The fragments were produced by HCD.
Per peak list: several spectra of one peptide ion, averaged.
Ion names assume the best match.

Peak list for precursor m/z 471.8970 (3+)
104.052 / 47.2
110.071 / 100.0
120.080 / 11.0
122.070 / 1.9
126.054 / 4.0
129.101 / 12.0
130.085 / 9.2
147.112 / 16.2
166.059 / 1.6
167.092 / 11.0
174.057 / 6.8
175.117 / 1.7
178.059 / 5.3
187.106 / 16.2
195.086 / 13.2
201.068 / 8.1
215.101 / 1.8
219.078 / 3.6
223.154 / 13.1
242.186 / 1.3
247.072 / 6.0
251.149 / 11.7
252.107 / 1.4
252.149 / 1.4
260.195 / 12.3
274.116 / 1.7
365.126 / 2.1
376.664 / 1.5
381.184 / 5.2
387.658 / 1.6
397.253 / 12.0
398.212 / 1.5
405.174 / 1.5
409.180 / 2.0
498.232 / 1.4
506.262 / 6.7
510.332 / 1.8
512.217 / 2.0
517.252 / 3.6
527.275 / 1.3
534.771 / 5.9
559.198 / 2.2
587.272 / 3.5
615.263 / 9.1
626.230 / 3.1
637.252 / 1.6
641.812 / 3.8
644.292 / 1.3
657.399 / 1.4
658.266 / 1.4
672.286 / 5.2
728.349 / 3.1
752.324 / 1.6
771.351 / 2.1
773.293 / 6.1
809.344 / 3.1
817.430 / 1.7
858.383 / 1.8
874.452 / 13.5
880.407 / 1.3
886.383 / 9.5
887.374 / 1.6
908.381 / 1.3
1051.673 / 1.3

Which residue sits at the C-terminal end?
Lysine (K)

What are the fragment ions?
y1: 147.112
y2: 260.195
y3: 397.253
y4: 510.332
y5: 657.399
y6: 817.430
y7: 874.452
y8^2: 506.262
y9^2: 534.771
y11^2: 641.812
b2: 247.072
y1-H2O: 129.101
y1-NH3: 130.085
y2-H2O: 242.186
a2: 219.078
int GH-CO: 167.092
int DV-CO: 187.106
int GH: 195.086
int DV: 215.101
int IH-CO: 223.154
int IH: 251.149
int GHG: 252.107
int GC[Carbamidomethyl]F: 365.126
int FIH: 398.212
int DVGH: 409.180
imm. M: 104.052
imm. H: 110.071
imm. F: 120.080
int IH 13C: 252.149

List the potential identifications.
1) MDVGHGC[Carbamidomethyl]FIHIK	99%